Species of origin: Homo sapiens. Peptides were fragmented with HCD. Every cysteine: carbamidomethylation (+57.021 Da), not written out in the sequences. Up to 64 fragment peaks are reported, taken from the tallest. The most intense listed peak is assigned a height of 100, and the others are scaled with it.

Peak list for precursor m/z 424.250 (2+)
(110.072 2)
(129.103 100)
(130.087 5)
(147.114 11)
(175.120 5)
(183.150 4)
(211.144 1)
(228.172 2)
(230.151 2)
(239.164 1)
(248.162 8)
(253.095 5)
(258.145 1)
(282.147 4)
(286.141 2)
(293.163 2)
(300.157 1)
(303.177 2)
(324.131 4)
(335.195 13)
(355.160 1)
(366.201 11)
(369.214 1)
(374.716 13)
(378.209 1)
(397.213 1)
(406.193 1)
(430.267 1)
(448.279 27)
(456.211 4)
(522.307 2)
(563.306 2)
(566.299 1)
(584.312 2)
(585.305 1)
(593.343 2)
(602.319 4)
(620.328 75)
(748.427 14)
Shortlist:
#1 VKGDISTK [near certain, 99%]
Calculated mass: 846.4811 Da
Intensity explained: 86%
Protein's organism: Homo sapiens
Measured neutral mass: 846.485 Da
Order not fixed by the main ion series: none
Labelled peaks: 147.114 y1 | 248.162 y2 | 335.195 y3 | 448.279 y4 | 563.306 y5 | 620.328 y6 | 748.427 y7 | 374.716 y7 2+ | 228.172 b2 | 129.103 y1-H2O | 130.087 y1-NH3 | 230.151 y2-H2O | 430.267 y4-H2O | 602.319 y6-H2O | 366.201 y7-NH3 2+ | 211.144 b2-NH3 | 286.141 int GDI